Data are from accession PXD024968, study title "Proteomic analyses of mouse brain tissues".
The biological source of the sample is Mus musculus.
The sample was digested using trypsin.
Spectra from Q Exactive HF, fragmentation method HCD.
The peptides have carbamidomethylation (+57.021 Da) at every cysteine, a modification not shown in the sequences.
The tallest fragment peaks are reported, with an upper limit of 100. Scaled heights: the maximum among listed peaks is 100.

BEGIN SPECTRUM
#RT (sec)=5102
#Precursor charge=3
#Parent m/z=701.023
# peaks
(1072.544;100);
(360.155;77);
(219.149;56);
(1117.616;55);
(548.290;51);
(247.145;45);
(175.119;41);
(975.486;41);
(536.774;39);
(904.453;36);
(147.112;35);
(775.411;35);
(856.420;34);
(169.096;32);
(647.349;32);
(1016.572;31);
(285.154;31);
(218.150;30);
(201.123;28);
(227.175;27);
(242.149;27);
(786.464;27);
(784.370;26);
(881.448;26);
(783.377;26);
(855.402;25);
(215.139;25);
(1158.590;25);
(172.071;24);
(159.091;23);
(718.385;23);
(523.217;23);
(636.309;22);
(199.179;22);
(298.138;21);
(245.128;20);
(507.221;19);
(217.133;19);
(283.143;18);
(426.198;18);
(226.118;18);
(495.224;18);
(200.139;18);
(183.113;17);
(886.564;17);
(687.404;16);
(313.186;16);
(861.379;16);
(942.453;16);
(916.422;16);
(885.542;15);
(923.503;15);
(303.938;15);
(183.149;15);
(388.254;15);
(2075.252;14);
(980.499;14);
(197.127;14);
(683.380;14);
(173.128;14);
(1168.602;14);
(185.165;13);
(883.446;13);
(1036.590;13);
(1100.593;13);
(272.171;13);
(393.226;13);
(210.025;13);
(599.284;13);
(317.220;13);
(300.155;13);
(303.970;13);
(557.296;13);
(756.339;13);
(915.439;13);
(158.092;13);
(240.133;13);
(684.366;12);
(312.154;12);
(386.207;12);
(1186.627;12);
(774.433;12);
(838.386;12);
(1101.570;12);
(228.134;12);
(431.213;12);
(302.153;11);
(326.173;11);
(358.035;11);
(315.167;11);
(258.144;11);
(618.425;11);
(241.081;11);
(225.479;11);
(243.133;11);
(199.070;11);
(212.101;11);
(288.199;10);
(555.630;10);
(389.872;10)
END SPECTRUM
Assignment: FVFPFDYLPAEQVCAVAK
Estimated confidence: 0.99
Explained intensity: 37%; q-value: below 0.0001; Observed mass: 2100.047 Da
Fragment assignments:
147.112: y1
200.139: y2-H2O
201.123: y2-NH3
218.150: y2
219.149: a2
242.149: int. AVA
247.145: b2
298.138: int. PAE
317.220: y3
360.155: int. PFD
388.254: y4
426.198: int. PAEQ
507.221: int. FPFD
523.217: int. PFDY
536.774: y10++
548.290: y5
647.349: y6
775.411: y7
904.453: y8
916.422: b7
975.486: y9
1072.544: y10
1168.602: y11-NH3